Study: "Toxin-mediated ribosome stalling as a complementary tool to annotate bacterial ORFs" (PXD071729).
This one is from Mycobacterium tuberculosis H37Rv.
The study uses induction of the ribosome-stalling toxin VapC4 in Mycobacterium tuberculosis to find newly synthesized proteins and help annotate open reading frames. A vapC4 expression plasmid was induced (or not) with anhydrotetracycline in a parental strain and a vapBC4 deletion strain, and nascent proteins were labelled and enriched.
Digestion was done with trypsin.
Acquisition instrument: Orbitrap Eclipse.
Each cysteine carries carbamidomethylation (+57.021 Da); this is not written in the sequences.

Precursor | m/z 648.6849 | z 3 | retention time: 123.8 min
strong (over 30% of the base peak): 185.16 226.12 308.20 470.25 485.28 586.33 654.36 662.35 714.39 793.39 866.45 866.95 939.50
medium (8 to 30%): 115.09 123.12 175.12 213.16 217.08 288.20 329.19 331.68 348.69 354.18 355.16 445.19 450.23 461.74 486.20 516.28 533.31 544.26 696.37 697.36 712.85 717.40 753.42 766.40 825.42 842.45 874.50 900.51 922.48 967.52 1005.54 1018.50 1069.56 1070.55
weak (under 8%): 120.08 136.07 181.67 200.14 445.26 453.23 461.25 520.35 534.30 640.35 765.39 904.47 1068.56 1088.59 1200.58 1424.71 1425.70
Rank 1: VLPPLPQEMPQQTGVGPR (99%)
PTMs: none
Molecular formula: C86H142N24O25S
Theoretical neutral mass: 1943.0299 Da
Share of listed intensity explained: 67%
Backbone bonds with an ion: 10 of 17
Fragment matches: 175.12 is y1, 329.19 is y3, 485.28 is y5, 586.33 is y6, 714.39 is y7, 842.45 is y8, 939.50 is y9, 470.25 is y9^2+, 1070.55 is y10, 712.85 is y13^2+, 866.45 is y16^2+, 213.16 is b2, 520.35 is b5, 874.50 is b8, 1005.54 is b9, 696.37 is y7-H2O, 697.36 is y7-NH3, 348.69 is y7-H2O^2+, 825.42 is y8-NH3, 922.48 is y9-NH3, 461.25 is y9-H2O^2+, 461.74 is y9-NH3^2+, 185.16 is a2, 226.12 is internal PQ, 308.20 is internal LPP, 354.18 is internal PQQ, 355.16 is internal PQE, 486.20 is internal PQEM, 533.31 is internal PPLPQ, 662.35 is internal PPLPQE, 866.95 is y16^2+ isotope
Apparently also in the isolation window: SELDVVPPGDLR, charge 2, m/z 648.84; its peaks: 217.08 is b2, 288.20 is y2, 445.19 is b4, 544.26 is b5, 654.36 is y6, 753.42 is y7, 967.52 is y9